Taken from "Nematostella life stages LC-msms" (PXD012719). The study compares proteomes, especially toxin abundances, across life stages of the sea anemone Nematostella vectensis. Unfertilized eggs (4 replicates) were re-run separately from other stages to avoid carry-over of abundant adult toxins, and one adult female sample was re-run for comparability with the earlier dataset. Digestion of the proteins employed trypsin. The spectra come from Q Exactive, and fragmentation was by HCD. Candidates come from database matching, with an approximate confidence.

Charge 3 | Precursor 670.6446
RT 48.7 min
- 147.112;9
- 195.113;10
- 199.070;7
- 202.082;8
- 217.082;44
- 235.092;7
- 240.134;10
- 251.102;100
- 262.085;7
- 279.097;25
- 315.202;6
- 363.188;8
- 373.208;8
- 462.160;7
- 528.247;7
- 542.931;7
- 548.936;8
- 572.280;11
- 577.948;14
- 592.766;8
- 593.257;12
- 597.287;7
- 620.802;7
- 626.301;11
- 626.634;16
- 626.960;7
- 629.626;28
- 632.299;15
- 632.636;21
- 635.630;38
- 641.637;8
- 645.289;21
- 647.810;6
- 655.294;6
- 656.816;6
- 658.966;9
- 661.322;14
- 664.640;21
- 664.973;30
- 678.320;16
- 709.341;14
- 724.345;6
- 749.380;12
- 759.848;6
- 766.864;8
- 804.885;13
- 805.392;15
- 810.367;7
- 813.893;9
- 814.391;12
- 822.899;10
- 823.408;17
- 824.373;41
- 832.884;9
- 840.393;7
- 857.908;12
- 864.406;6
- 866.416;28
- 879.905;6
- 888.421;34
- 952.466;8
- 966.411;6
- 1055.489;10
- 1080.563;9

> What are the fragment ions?
235.092 y2 +ES
363.188 y3 +K
655.294 y5 +YE
645.289 y10²⁺
709.341 y11²⁺ +K
822.899 y13²⁺ +NL
548.936 y13³⁺
866.416 y14²⁺ +S
577.948 y14³⁺
632.299 y15³⁺ +Y
279.097 b2 +DY
593.257 b5 +SNL
572.280 b9²⁺
620.802 b10²⁺ +P
678.320 b11²⁺ +D
759.848 b12²⁺ +Y
824.373 b13²⁺ +E
888.421 b14²⁺ +K
217.082 y2-H2O
813.893 y13-H2O²⁺
814.391 y13-NH3²⁺
857.908 y14-NH3²⁺
462.160 b4-H2O
840.393 b7-H2O
879.905 b14-NH3²⁺
251.102 a2
664.640 p-H2O³⁺
664.973 p-NH3³⁺
202.082 int. SN
632.636 y15³⁺ 13C
823.408 y13²⁺ 13C

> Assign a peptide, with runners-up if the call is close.
DYSNLKHERPDYEKES
Estimated probability: 0.99